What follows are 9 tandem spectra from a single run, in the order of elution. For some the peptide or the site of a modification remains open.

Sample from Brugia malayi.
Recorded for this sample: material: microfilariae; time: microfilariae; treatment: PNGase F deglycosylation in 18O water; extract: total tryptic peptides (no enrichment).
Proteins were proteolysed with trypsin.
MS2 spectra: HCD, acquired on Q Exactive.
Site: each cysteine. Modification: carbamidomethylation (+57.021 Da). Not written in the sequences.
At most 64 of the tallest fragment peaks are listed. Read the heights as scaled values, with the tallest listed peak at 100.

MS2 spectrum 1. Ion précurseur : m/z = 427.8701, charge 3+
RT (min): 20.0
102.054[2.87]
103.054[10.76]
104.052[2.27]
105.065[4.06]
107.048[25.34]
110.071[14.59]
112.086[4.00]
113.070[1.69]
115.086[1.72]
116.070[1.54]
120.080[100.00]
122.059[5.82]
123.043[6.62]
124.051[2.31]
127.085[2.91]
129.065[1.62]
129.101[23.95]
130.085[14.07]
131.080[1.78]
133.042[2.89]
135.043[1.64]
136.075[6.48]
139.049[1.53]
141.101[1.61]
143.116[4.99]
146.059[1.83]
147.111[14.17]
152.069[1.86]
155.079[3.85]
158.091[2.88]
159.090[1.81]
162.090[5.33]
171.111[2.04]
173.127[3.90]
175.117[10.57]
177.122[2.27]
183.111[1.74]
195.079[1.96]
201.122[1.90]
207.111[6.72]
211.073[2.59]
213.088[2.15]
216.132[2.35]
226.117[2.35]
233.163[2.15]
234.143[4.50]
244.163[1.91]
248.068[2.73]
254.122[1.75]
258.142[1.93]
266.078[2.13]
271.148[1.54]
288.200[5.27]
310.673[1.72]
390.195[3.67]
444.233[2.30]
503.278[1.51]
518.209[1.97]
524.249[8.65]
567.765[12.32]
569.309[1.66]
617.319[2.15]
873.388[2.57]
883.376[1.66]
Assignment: FSCNRPGAGTSK
How sure: probable
Other possibilities: none
Interpreted peaks: 120.080 = immonium F, 129.101 = y1-H2O, 147.111 = y1, 130.085 = y1-NH3, 567.765 = y11 2+, 524.249 = y10 2+, 207.111 = a2, 234.143 = y2, 112.086 = immonium R-NH3, 155.079 = int(PG), 127.085 = int(PG-CO), 133.042 = immonium C(cam), 248.068 = int(SC), 216.132 = y2-H2O, 226.117 = int(PGA), 444.233 = y9 2+, 617.319 = y7, 518.209 = int(SCNR), 129.065 = int(GA), 271.148 = int(NR)

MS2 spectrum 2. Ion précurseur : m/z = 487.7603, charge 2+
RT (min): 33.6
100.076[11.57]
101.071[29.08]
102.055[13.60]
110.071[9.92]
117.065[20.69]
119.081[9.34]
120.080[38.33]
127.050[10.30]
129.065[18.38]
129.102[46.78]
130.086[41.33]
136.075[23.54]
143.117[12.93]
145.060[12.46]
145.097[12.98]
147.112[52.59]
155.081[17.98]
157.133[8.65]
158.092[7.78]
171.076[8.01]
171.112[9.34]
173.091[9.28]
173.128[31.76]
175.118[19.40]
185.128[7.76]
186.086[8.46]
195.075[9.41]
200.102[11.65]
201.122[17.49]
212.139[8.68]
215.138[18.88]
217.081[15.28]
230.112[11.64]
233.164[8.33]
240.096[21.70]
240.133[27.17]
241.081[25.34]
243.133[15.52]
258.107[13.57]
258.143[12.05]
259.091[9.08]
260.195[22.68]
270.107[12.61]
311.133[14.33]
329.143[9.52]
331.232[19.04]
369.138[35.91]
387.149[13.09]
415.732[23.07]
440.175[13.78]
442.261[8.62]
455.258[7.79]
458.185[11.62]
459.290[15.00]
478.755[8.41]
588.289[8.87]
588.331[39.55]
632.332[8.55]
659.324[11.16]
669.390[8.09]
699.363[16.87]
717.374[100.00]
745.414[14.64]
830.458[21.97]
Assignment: GSIEEQALK
How sure: confident
Other possibilities: none
Interpreted peaks: 717.374 = y6, 147.112 = y1, 129.102 = y1-H2O, 130.086 = y1-NH3, 588.331 = y5, 369.138 = int(EEQ-H2O), 101.071 = immonium Q, 240.133 = b3-H2O, 415.732 = y7 2+, 260.195 = y2, 830.458 = y7, 117.065 = a2, 331.232 = y3, 699.363 = y6-H2O, 459.290 = y4, 311.133 = int(EQA-H2O), 102.055 = immonium E, 387.149 = int(EEQ), 145.060 = b2, 258.143 = b3, 458.185 = int(EEQA), 127.050 = b2-H2O, 329.143 = int(EQA), 442.261 = y4-NH3, 478.755 = p-H2O 2+

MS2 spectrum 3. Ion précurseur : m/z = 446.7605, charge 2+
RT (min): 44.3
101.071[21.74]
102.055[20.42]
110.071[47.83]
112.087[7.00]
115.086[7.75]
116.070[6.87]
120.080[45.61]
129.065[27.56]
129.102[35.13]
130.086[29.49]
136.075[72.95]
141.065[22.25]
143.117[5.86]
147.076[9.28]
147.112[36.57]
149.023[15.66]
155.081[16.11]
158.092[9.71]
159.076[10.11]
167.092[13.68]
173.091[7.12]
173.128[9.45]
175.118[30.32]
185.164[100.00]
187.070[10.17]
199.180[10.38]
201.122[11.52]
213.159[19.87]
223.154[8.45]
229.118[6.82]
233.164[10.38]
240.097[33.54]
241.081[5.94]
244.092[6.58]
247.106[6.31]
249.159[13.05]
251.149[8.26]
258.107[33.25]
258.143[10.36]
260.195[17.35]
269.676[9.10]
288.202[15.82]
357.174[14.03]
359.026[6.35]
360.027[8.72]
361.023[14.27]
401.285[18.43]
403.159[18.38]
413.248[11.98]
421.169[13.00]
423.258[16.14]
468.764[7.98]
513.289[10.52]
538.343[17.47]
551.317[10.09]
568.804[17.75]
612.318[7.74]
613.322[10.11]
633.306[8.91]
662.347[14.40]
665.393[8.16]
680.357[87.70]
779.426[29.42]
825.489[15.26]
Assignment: LVEQYLK
How sure: probable
Other possibilities: none
Interpreted peaks: 185.164 = a2, 680.357 = y5, 136.075 = immonium Y, 147.112 = y1, 129.102 = y1-H2O, 130.086 = y1-NH3, 779.426 = y6, 101.071 = immonium Q, 102.055 = immonium E, 213.159 = b2, 403.159 = int(EQY-H2O), 260.195 = y2, 423.258 = y3, 662.347 = y5-H2O, 357.174 = int(VEQ), 421.169 = int(EQY), 551.317 = y4

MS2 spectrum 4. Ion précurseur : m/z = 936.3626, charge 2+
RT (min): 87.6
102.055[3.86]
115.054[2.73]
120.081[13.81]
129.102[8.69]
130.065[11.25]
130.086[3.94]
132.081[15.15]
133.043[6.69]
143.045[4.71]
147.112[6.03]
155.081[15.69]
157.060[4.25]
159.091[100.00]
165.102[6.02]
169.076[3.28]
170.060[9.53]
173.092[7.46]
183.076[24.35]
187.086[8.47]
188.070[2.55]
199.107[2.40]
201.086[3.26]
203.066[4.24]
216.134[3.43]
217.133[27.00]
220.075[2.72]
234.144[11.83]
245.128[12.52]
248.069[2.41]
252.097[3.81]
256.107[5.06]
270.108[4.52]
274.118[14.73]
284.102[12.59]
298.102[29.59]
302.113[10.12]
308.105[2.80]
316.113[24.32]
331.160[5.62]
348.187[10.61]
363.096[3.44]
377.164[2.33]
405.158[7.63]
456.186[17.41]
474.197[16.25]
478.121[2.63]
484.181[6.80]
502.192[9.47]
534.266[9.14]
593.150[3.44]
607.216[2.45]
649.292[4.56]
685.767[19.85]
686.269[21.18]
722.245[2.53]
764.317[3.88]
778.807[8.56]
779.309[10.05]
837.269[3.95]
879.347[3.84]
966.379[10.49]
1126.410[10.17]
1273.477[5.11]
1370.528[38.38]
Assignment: no confident match

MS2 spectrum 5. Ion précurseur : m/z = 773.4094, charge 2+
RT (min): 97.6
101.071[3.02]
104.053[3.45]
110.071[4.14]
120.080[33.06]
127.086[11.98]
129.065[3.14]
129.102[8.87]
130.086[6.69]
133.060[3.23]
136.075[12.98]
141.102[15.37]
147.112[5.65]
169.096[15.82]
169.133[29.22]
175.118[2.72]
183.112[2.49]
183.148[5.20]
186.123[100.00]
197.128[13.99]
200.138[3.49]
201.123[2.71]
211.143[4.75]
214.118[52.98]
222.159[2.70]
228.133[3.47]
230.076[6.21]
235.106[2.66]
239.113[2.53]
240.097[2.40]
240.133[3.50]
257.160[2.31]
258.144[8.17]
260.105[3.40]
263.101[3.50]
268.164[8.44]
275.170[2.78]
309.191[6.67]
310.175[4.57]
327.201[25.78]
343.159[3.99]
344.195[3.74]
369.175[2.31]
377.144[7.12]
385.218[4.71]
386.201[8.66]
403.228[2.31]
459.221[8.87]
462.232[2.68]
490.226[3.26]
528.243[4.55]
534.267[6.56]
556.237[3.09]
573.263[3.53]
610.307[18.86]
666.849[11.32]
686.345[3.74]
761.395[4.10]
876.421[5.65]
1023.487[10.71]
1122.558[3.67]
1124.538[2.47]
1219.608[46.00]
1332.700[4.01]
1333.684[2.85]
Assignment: no peptide assigned

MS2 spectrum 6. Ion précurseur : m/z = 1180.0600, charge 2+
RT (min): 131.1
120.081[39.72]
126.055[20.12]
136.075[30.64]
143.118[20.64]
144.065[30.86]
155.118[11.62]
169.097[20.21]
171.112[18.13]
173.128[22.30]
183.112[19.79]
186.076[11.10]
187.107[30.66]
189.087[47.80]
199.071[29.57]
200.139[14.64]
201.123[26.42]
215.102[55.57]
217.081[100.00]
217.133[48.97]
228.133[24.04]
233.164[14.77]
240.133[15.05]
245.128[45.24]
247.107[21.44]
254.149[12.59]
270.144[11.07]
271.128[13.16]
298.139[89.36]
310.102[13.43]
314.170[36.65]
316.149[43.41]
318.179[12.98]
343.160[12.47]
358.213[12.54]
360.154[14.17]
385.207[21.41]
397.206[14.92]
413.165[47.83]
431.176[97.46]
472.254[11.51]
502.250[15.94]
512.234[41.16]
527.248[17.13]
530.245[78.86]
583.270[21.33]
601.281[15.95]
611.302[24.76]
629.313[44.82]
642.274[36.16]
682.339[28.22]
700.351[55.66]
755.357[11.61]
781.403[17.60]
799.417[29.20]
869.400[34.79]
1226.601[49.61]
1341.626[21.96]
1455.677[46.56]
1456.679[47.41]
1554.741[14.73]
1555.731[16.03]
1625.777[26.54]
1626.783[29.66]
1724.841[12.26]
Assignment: not identified

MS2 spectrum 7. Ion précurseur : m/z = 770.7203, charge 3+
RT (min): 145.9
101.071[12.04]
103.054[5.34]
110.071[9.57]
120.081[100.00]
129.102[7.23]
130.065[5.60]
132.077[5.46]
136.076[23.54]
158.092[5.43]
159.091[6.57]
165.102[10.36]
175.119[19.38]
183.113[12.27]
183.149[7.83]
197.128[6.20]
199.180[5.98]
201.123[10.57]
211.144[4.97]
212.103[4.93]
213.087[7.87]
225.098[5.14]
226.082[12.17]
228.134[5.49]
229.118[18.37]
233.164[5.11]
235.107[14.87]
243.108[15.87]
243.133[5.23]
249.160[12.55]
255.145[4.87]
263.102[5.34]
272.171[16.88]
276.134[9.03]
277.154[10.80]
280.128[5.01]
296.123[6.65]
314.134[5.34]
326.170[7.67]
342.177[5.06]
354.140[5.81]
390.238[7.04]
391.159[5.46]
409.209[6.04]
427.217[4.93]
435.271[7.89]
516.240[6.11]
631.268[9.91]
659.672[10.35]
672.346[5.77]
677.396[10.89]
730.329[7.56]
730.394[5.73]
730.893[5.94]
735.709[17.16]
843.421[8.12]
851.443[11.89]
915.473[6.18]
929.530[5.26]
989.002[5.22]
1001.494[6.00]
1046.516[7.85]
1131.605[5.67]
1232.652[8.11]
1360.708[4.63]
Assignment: unassigned

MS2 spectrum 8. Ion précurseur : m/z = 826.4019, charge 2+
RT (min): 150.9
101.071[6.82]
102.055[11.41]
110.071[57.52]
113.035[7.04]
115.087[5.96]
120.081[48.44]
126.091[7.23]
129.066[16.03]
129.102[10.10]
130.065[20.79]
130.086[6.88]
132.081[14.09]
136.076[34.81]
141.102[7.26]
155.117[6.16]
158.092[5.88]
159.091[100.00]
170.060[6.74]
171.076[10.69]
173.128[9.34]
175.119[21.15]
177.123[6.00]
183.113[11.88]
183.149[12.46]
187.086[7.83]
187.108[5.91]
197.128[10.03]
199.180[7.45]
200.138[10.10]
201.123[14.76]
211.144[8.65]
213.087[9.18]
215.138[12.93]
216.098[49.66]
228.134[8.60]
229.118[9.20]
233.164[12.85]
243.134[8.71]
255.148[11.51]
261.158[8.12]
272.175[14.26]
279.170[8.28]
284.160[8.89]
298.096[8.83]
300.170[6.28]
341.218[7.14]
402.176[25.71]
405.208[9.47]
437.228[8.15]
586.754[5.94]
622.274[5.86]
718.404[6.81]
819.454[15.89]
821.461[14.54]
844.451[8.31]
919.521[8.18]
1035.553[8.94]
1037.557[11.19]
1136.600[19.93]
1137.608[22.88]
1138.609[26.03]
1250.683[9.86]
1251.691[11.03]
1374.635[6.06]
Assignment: unidentified

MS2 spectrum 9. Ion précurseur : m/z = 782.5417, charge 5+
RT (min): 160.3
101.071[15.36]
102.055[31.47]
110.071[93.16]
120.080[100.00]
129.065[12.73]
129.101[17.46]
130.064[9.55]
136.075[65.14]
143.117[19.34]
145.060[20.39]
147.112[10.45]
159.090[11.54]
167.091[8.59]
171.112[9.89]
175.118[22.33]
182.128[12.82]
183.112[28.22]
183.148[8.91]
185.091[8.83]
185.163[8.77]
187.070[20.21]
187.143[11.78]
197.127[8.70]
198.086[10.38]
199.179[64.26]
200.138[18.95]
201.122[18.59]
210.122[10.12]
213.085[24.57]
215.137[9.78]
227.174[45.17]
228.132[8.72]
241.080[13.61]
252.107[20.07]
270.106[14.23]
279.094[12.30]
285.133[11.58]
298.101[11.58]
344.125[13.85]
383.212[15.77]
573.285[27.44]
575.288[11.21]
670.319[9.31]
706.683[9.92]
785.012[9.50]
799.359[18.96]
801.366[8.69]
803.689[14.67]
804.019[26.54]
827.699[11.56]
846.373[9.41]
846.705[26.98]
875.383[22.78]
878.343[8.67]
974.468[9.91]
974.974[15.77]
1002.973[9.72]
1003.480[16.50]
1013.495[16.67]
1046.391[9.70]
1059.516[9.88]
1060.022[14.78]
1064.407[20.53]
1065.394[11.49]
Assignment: unassigned